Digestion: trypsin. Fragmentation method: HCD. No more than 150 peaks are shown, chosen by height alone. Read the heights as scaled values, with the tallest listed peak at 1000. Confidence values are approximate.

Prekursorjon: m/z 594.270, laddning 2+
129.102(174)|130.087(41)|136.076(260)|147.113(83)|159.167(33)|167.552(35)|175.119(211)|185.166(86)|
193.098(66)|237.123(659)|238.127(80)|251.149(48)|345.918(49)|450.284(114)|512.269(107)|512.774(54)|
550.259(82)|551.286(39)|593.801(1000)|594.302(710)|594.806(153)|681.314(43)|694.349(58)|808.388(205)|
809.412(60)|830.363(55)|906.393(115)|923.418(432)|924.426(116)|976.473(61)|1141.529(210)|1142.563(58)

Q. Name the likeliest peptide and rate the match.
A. TYDNEDFKR
Reliability: 0.99

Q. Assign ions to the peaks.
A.
  175.119 y1
  450.284 y3
  694.349 y5
  808.388 y6
  923.418 y7
  906.393 y7-17
  237.123 a2
  136.076 immonium Y
  238.127 a2 isotope
  924.426 y7 isotope

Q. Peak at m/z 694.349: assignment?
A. The peak at m/z 694.349 is assigned to y5, which represents the last 5 residues (EDFKR), charge 1+.

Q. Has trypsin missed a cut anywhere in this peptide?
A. 1, located after K8.